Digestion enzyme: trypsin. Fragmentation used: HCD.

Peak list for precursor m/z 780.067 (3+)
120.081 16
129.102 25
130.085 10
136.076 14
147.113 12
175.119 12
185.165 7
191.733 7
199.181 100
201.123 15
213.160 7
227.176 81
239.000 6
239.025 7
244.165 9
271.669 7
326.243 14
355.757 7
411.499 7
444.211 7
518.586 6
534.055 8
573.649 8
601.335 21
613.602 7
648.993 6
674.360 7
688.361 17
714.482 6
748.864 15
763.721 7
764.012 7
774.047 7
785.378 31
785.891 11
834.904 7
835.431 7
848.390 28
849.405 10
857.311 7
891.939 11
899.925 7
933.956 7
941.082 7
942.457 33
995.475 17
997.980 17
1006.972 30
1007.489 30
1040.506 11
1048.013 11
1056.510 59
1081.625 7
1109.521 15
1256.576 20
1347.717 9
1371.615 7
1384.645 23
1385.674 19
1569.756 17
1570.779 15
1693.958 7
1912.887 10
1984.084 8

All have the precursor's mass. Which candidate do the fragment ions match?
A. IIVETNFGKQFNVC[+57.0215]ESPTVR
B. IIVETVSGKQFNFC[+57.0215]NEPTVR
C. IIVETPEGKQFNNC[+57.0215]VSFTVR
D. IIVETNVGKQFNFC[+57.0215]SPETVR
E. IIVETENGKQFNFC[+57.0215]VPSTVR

Select D (IIVETNVGKQFNFC[+57.0215]SPETVR). Matched b and y ion counts: 11 for A, 9 for B, 7 for C, 17 for D and 7 for E.

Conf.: almost certain
Assignments: 199.181 a2; 227.176 b2; 1056.510 y18^2; 942.457 y16^2; 785.378 y13^2; 1006.972 y17^2; 848.390 y7; 1384.645 y11; 601.335 y5; 1256.576 y10; 688.361 y6; 1569.756 y13; 995.475 y8; 997.980 y17-H2O^2; 120.081 immonium F; 1109.521 y9; 201.123 TV internal; 326.243 b3; 175.119 y1; 891.939 y15^2; 1048.013 y18-NH3^2; 933.956 y16-NH3^2; 444.211 VETN internal; 213.160 IV internal; 834.904 y14^2; 185.165 IV-CO internal